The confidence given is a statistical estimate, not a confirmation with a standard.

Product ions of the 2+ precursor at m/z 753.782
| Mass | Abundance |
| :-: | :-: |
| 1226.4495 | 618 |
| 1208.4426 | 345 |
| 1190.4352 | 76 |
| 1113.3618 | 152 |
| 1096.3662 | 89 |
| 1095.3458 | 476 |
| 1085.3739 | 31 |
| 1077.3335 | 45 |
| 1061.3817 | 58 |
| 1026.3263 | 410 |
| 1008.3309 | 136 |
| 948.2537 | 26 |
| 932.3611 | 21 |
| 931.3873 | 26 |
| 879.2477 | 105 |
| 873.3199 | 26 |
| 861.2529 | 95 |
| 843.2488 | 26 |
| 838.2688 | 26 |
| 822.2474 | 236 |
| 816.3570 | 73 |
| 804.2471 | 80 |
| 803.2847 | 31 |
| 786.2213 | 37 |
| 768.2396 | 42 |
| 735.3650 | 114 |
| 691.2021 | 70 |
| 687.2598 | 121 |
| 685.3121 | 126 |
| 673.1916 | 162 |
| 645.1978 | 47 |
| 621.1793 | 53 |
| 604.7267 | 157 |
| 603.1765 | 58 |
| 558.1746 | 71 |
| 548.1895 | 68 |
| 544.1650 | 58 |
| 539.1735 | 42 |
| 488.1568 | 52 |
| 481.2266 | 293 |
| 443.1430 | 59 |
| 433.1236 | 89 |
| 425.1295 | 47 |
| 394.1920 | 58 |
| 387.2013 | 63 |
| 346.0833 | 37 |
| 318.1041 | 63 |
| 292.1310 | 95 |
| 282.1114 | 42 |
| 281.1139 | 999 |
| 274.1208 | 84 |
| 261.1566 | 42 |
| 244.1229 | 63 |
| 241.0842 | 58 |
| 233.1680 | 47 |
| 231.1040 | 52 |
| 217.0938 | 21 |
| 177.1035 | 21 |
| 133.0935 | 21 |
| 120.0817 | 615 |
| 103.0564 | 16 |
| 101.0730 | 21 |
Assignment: EESDDDMGFSLFD, probability 0.99
Mods: none
Calculated mass: 1505.5504 Da
Share of listed intensity explained: 71%
Cleavages seen: 6 of 12
Stretches of unproven order: E1-D5, G8-F9, F12-D13
Annotation: 281.1139 = y2, 394.1920 = y3, 481.2266 = y4, 685.3121 = y6, 816.3570 = y7, 931.3873 = y8, 691.2021 = b6, 822.2474 = b7, 1026.3263 = b9, 1113.3618 = b10, 1226.4495 = b11, 241.0842 = b2-H2O, 443.1430 = b4-H2O, 558.1746 = b5-H2O, 673.1916 = b6-H2O, 804.2471 = b7-H2O, 861.2529 = b8-H2O, 1008.3309 = b9-H2O, 1095.3458 = b10-H2O, 1208.4426 = b11-H2O, 1085.3739 = a10, 261.1566 = int LF, 120.0817 = F immonium

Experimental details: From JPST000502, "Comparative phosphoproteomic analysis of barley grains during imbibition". Sample conditions: organism: Hordeum vulgare; strain: Golden Promise; material: embryo; extract: phosphopeptide enrichment (HAMMOC, titania). Enzymatic digestion was performed using trypsin. The instrument was TripleTOF 5600.